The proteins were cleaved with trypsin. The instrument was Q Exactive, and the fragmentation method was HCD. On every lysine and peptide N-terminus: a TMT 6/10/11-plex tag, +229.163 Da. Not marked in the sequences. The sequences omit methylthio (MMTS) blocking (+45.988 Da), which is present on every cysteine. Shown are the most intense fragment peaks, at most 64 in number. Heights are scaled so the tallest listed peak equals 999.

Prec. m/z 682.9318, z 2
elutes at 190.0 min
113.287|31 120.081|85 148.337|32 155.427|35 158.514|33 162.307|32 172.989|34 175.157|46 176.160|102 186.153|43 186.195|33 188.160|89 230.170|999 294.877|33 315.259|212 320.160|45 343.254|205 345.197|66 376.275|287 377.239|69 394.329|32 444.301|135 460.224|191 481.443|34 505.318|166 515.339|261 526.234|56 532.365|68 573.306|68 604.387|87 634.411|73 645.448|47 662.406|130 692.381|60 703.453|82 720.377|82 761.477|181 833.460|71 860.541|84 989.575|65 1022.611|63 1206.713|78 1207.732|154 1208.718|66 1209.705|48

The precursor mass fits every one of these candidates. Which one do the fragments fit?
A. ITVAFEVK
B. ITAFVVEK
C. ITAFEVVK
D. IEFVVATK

B
b and y ions matched: 7 for A, 12 for B, 8 for C and 4 for D.

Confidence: high
Annotation: imm. F at 120.081, tag ion at 230.170, a1 at 315.259, int. TAF at 320.160, b1 at 343.254, y1 at 376.275, b2 at 444.301, y2 at 505.318, b3 at 515.339, y3 at 604.387, a4 at 634.411, b4 at 662.406, y4 at 703.453, b5 at 761.477, b6 at 860.541, b7 at 989.575, y7 at 1022.611